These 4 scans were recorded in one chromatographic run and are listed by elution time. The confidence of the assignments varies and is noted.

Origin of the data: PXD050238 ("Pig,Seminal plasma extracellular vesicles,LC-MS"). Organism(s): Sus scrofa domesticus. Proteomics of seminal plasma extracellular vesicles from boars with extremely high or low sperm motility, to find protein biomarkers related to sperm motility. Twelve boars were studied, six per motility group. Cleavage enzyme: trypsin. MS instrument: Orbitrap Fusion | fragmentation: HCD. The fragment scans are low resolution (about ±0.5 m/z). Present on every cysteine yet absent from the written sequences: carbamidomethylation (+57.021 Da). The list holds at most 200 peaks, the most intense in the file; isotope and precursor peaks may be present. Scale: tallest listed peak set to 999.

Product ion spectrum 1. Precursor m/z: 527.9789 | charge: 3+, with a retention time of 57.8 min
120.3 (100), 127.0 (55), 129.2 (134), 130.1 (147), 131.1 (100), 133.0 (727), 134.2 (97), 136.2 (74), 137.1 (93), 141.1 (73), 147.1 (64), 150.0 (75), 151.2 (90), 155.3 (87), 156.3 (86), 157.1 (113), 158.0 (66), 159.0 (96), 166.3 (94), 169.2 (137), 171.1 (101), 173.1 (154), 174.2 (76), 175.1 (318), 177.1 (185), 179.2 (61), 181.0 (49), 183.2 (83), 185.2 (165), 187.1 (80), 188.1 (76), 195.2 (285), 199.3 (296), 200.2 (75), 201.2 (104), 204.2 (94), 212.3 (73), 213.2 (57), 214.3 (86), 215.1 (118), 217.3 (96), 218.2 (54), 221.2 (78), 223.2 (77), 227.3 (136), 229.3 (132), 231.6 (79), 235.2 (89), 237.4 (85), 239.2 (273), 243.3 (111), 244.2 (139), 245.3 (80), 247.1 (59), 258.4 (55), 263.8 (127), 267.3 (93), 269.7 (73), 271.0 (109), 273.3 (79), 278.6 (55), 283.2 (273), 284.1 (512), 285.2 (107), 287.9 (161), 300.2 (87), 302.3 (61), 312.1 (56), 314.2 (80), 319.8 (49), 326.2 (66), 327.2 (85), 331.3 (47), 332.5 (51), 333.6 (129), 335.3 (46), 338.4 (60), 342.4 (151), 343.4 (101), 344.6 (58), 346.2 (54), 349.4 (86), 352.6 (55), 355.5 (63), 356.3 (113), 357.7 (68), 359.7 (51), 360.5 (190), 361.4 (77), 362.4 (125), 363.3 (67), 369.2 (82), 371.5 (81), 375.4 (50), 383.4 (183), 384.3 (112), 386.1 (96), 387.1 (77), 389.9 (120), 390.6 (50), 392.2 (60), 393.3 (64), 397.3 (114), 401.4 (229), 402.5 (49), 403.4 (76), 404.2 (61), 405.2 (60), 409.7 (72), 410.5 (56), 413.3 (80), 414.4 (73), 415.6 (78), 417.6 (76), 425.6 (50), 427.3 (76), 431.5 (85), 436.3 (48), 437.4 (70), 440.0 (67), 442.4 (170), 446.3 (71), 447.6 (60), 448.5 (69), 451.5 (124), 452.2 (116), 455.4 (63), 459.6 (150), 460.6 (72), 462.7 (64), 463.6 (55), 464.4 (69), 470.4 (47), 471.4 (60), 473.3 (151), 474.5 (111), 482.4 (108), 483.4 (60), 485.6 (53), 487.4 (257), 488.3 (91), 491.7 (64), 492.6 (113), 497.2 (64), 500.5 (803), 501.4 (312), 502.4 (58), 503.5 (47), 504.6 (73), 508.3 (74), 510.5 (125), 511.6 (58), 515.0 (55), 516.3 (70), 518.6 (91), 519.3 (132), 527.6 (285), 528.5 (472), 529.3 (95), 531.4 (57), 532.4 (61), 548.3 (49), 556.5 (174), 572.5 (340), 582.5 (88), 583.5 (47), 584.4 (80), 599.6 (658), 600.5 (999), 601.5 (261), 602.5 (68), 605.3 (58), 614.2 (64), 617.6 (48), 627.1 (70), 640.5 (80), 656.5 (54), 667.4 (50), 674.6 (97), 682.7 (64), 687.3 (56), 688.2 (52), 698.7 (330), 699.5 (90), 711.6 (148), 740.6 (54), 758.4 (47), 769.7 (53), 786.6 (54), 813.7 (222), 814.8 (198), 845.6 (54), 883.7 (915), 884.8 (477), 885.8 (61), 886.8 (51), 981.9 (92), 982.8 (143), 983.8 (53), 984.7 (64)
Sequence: NRDTLPADVVVILR as its M+1 isotope (near certain)
Intensity explained: 25%
Ion assignments:
- 175.1: y1
- 401.4: y3
- 500.5: y4
- 599.6: y5
- 698.7: y6
- 813.7: y7
- 487.4: b4
- 600.5: b5
- 883.7: b8
- 442.4: b8^2
- 572.5: a5
- 402.5: y3 iso1
- 488.3: b4 iso1
- 501.4: y4 iso1
- 601.5: b5 iso1
- 699.5: y6 iso1

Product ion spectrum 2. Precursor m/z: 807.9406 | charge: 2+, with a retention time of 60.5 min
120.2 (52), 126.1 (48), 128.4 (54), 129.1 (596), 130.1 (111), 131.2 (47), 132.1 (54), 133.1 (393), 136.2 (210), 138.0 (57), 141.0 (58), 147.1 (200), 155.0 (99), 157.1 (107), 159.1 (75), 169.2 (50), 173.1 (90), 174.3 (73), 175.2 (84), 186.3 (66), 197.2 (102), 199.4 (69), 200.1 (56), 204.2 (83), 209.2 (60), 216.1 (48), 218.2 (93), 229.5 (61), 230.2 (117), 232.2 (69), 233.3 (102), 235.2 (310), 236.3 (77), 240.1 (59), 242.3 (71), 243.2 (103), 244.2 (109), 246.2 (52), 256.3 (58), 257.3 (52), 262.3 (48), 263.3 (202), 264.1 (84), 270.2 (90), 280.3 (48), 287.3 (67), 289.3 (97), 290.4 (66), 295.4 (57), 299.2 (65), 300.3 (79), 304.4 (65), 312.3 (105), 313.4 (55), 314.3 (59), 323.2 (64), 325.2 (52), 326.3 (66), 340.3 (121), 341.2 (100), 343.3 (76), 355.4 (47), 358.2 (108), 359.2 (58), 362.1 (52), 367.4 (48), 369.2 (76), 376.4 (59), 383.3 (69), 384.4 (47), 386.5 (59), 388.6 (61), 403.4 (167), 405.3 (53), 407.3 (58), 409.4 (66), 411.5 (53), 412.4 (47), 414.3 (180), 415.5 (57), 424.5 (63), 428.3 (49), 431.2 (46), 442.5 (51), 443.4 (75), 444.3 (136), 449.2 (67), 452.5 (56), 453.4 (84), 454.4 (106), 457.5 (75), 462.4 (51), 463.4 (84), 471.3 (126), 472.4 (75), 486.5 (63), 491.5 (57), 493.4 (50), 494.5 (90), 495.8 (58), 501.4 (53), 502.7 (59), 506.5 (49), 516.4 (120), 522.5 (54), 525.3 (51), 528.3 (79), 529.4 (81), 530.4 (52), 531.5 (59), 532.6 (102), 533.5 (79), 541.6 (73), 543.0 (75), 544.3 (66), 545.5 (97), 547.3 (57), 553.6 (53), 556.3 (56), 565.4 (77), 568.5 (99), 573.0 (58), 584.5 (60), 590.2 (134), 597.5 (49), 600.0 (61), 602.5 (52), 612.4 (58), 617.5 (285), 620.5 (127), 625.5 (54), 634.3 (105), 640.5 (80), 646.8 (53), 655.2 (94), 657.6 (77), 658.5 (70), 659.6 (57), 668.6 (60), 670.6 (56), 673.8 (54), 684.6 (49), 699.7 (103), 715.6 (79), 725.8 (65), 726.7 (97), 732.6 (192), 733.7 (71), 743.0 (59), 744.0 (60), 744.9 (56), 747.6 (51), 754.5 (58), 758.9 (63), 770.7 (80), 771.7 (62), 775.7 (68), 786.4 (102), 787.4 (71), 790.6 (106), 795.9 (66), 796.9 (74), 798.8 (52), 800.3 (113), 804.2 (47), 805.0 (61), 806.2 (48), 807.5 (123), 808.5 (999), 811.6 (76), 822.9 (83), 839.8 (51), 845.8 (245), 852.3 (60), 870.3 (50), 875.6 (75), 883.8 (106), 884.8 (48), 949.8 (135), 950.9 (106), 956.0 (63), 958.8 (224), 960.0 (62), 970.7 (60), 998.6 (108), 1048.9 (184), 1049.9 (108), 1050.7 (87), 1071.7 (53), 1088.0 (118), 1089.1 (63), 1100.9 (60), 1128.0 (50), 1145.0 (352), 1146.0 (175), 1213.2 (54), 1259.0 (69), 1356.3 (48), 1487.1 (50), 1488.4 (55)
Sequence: KN(deam)NLGELIN(deam)TLNAAK (likely); else KNN(deam)LGELIN(deam)TLNAAK (long shot)
The doubt is over which residue is modified.
Ion assignments (first sequence):
- 147.1: y1
- 218.2: y2
- 289.3: y3
- 403.4: y4
- 516.4: y5
- 617.5: y6
- 732.6: y7
- 845.8: y8
- 958.8: y9
- 1145.0: y11
- 244.2: b2
- 358.2: b3
- 471.3: b4
- 657.6: b6
- 770.7: b7
- 883.8: b8
- 998.6: b9
- 129.1: y1-18
- 340.3: b3-18
- 453.4: b4-18
- 454.4: b4-17
- 640.5: b6-17
- 443.4: a4
- 733.7: y7 iso1
- 884.8: b8 iso1
- 960.0: y9 iso1
- 1146.0: y11 iso1

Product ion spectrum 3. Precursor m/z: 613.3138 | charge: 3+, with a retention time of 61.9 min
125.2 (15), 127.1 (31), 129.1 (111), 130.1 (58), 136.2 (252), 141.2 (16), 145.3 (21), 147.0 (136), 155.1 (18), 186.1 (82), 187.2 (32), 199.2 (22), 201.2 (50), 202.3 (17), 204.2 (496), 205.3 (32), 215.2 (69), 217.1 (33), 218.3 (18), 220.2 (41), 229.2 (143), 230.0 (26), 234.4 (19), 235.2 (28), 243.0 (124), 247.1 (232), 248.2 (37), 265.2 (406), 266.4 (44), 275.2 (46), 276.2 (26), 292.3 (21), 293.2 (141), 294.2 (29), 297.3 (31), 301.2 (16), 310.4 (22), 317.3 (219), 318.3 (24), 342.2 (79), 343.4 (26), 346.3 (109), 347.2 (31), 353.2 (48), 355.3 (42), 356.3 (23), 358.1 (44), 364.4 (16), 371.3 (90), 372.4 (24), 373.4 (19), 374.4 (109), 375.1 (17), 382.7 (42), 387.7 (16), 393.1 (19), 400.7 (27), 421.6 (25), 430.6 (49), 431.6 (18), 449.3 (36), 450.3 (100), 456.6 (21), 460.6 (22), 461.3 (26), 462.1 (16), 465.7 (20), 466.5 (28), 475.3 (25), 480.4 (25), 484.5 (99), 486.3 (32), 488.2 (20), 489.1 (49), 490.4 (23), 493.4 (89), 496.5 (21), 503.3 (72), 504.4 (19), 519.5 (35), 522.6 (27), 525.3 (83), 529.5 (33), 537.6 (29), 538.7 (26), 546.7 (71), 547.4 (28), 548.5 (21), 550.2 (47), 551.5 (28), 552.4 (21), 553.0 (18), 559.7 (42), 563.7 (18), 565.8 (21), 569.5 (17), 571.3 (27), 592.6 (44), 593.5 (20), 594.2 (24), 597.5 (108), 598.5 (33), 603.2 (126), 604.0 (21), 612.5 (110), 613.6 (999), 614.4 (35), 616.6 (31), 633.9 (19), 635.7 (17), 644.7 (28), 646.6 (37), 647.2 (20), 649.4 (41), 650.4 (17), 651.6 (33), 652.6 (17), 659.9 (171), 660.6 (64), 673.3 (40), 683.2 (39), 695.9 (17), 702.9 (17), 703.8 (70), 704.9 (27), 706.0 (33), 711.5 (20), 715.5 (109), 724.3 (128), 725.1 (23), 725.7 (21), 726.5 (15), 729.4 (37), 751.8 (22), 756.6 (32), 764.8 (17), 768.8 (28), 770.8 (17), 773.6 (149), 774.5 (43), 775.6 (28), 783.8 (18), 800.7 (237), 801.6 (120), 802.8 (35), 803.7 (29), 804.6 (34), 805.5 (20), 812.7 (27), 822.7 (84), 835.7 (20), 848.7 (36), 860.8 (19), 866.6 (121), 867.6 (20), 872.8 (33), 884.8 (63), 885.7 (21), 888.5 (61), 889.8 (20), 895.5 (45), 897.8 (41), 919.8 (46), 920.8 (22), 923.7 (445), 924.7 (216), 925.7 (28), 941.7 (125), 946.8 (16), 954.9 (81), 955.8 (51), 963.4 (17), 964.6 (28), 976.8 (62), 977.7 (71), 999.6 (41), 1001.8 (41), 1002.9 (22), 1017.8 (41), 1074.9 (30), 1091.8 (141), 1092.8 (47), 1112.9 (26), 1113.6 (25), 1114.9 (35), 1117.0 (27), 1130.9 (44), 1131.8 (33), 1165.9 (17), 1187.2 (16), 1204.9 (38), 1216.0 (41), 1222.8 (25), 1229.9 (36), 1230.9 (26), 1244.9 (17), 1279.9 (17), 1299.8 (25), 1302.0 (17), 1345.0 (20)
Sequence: EYVELLDGPPGSEIIGK + a sodium ion in place of a proton (+21.982 Da) (site open) (very likely)
Ion assignments:
- 147.0: y1
- 204.2: y2
- 317.3: y3
- 430.6: y4
- 646.6: y6
- 800.7: y8
- 897.8: y9
- 1091.8: y11
- 546.7: y11^2
- 603.2: y12^2
- 724.3: y14^2
- 773.6: y15^2
- 293.2: b2
- 941.7: b8
- 129.1: y1-18
- 186.1: y2-18
- 275.2: b2-18
- 503.3: b4-18
- 265.2: a2
- 493.4: a4
- 374.4: b3-18 or b6^2
- 136.2: imm. Y
- 431.6: y4 iso1
- 504.4: b4-18 iso1
- 801.6: y8 iso1
- 1092.8: y11 iso1

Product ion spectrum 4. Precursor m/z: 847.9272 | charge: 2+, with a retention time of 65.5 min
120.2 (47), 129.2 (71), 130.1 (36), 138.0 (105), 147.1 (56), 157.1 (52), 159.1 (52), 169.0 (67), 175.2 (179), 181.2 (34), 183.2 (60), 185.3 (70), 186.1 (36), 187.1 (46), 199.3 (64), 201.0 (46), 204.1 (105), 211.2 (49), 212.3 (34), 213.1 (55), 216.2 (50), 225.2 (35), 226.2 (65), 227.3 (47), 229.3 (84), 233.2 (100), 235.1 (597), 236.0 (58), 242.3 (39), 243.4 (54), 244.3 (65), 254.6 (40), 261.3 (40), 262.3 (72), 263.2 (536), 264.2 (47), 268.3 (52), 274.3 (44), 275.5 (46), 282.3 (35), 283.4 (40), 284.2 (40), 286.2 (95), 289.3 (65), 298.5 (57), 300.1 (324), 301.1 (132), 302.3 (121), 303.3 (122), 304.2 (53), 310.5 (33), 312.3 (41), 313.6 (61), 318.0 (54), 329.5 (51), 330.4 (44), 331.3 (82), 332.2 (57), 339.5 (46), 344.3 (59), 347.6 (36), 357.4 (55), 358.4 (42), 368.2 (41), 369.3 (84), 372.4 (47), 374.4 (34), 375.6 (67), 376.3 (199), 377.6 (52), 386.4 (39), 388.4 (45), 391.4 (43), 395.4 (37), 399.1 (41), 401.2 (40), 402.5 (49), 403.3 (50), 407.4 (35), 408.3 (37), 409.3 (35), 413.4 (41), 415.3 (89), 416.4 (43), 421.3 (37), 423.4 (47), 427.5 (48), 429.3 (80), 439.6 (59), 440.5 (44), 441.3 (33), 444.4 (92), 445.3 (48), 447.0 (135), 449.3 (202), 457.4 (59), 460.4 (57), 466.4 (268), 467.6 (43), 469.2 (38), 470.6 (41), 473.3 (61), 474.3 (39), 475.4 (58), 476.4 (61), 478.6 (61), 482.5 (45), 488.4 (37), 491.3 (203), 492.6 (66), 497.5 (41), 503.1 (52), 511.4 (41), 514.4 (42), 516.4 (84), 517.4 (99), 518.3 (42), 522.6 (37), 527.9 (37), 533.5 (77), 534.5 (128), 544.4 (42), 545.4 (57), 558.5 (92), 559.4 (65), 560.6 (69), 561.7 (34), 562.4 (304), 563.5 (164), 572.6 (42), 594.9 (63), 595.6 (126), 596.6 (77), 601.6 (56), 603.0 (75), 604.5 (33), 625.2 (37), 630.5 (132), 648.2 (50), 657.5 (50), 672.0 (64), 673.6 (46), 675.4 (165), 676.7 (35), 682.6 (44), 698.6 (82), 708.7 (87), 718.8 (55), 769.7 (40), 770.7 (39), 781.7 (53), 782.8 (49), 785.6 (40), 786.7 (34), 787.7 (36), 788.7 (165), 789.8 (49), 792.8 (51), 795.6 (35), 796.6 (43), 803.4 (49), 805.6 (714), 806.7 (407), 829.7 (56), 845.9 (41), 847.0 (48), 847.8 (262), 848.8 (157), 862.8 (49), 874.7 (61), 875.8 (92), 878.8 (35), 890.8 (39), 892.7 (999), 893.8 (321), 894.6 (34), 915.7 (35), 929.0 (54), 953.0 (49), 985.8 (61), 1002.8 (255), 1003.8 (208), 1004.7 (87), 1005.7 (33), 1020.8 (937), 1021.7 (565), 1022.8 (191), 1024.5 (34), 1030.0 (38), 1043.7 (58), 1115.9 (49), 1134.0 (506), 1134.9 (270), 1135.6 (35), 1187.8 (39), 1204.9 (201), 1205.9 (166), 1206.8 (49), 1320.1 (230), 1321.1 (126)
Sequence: DFLN(deam)ALQSPIEYQR (near certain)
Error: +5.1 ppm; Intensity explained: 45%
Ion assignments:
- 175.2: y1
- 303.3: y2
- 466.4: y3
- 595.6: y4
- 708.7: y5
- 805.6: y6
- 892.7: y7
- 447.0: y7^2
- 1020.8: y8
- 1134.0: y9
- 1204.9: y10
- 263.2: b2
- 376.3: b3
- 491.3: b4
- 562.4: b5
- 675.4: b6
- 449.3: y3-17
- 473.3: b4-18
- 544.4: b5-18
- 545.4: b5-17
- 657.5: b6-18
- 235.1: a2
- 534.5: a5
- 120.2: imm. F
- 806.7: y6 iso1
- 893.8: y7 iso1
- 1021.7: y8 iso1
- 1134.9: y9 iso1
- 1205.9: y10 iso1